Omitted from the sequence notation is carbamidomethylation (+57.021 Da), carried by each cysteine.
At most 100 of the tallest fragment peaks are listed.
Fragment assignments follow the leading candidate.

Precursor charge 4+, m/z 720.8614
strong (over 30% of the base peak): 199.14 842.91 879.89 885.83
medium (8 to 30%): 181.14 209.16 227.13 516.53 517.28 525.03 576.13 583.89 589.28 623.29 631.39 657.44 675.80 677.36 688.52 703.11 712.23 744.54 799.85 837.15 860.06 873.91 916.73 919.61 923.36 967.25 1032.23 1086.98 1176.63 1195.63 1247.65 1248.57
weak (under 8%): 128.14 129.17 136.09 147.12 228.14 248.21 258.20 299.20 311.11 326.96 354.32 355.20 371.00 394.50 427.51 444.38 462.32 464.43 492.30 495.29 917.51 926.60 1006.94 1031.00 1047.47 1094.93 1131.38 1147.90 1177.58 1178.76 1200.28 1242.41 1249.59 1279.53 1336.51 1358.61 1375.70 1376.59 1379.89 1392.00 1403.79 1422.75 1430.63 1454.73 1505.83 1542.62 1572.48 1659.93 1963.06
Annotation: {"147.12": "y1", "181.14": "y3(2+)", "199.14": "a2", "209.16": "b2-H2O", "227.13": "b2", "248.21": "y2", "444.38": "y4-H2O", "462.32": "y4", "576.13": "y5", "589.28": "y10(2+)", "657.44": "y6-H2O", "688.52": "y12(2+)", "744.54": "b13-H2O(2+)", "799.85": "y21(3+)", "842.91": "y22(3+)", "860.06": "y15(2+)", "879.89": "y23-H2O(3+) or y23-NH3(3+)", "885.83": "y23(3+)", "916.73": "y16(2+)", "923.36": "y24(3+)", "967.25": "y17(2+)", "1047.47": "y9", "1176.63": "y10", "1177.58": "y10+i", "1247.65": "y11", "1248.57": "y11+i", "1505.83": "b13", "1963.06": "b17"}
Potential peptides:
1. (+42.01)-ALQEAHQQTLDDLQAEEDKVNTLTK (0.80)

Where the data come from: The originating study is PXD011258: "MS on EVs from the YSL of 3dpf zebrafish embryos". Taxonomy: Danio rerio. Conditions of this sample: material: extracellular vesicles. Digestion of the proteins employed trypsin. Spectra from LTQ Orbitrap, fragmentation method HCD. Fragment m/z values are accurate only to about 0.5.